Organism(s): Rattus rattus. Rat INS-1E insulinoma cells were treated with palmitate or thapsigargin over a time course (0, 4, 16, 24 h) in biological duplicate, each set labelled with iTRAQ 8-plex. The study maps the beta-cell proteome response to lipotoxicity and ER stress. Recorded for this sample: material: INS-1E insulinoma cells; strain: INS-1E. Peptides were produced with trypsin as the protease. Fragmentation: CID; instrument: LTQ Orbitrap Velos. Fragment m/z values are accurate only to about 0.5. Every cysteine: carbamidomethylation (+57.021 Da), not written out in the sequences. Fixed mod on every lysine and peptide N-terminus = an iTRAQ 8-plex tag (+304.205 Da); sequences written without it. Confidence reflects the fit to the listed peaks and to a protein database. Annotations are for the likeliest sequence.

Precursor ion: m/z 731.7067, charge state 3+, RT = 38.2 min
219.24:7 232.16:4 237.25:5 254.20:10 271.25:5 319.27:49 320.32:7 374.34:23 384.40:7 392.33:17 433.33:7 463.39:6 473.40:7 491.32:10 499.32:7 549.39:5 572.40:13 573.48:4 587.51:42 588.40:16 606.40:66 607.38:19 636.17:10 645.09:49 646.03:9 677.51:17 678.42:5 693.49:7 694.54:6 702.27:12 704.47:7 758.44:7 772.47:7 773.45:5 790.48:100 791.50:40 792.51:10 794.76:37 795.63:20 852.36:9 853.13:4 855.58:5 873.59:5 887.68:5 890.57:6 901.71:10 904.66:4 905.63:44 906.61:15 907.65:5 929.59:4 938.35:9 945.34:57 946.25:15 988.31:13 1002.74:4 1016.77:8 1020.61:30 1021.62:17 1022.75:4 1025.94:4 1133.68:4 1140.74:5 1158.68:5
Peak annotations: y2 232.16, y3 319.27, y5 549.39, y8 790.48, y11^2 587.51, y12^2 645.09, y15^2 794.76, y16^2 852.36, y17^2 901.71, b1 392.33, b2 491.32, b3 606.40, b4 677.51, b6 905.63, b7 1020.61, b8 1133.68, b14^2 873.59, b15^2 938.35, b2-H2O 473.40, a2 463.39, y13^2 or b10^2 702.27, b3 13C 607.38, b4 13C 678.42, y8 13C 791.50, b6 13C 906.61, b7 13C 1021.62
Best match: SVDALDDINRPGSTESGR
Match confidence: near certain
Next best: none
Modified residues: only the fixed ones; Formula: C82[13C]7H149N28[15N]O35; Calculated mass: 2192.0976 Da; Intensity explained: 64%; Protein: Lipolysis-stimulated lipoprotein receptor (Lsr, Q9WU74); Location: 436-453; Precursor neutral mass: 2192.098 Da